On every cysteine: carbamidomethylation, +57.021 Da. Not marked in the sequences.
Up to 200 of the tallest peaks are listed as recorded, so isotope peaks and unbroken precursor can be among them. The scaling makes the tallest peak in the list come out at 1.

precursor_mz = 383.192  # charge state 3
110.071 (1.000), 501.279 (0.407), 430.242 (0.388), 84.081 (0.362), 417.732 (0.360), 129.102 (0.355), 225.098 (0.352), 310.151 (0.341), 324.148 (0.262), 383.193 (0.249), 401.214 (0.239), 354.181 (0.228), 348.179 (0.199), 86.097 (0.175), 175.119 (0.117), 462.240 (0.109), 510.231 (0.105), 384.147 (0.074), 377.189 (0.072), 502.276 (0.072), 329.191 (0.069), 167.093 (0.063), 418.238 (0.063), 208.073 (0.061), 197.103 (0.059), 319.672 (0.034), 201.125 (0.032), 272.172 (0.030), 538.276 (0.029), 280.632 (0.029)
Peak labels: imm L/I (86.097); imm H (110.071); y1 (175.119); a2 (197.103); b2 (225.098); y2 (272.172); internal HAT (310.151); y6++ (319.672); b6++ (324.148); y3 (329.191); y7++ (348.179); y10+++ (354.181); precursor-H2O+++ (377.189); precursor+++ (383.193); y4 (430.242); y9++ (462.240); y5 (501.279); b5 (510.231)
Interpretation: SHDIGHATGPR
Confidence in the match: almost certain, 99%
Modifications: none
Cleavages seen: 9 of 10
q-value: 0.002
From protein: Isoleucine--tRNA ligase (ileS, Q88Q92)
Organism: Pseudomonas putida
Precursor neutral mass: 1146.554 Da
Specificity: one end was not made by the enzyme

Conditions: Sample organism: Pseudomonas putida KT2440. Digestion of the proteins employed trypsin. The mass spectrometer used for acquisition was LTQ Orbitrap XL.